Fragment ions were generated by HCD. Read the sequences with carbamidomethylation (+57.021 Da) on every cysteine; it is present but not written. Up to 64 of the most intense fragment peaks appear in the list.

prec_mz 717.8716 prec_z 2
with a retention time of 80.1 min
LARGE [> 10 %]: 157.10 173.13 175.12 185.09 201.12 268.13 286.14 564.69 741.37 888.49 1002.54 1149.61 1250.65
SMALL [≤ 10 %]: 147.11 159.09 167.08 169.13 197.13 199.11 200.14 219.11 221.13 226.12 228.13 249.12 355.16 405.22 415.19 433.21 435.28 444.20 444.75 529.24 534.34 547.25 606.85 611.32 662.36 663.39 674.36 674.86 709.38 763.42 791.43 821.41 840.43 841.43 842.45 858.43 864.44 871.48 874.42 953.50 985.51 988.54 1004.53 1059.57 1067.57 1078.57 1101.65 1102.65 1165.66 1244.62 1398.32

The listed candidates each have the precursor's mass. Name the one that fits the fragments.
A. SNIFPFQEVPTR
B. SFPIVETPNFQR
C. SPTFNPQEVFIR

C, which is SPTFNPQEVFIR. b and y ions matched: 2 for A, 3 for B and 15 for C.

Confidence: 0.99
What each peak is:
y7 888.49
y8 1002.54
y9 1149.61
y10 1250.65
b2 185.09
b3-H2O 268.13
y1 175.12
b3 286.14
a2 157.10
b5 547.25
y7(2+) 444.75
int. TF-CO 221.13
b5-H2O 529.24
y4 534.34
y11(2+) 674.36
y6 791.43
a4 405.22
y3 435.28
y8-NH3 985.51
int. PT 199.11
int. PQE 355.16
y7-NH3 871.48
int. TF 249.12
b4 433.21
b4-H2O 415.19
b2-H2O 167.08
y5 663.39
int. PQ 226.12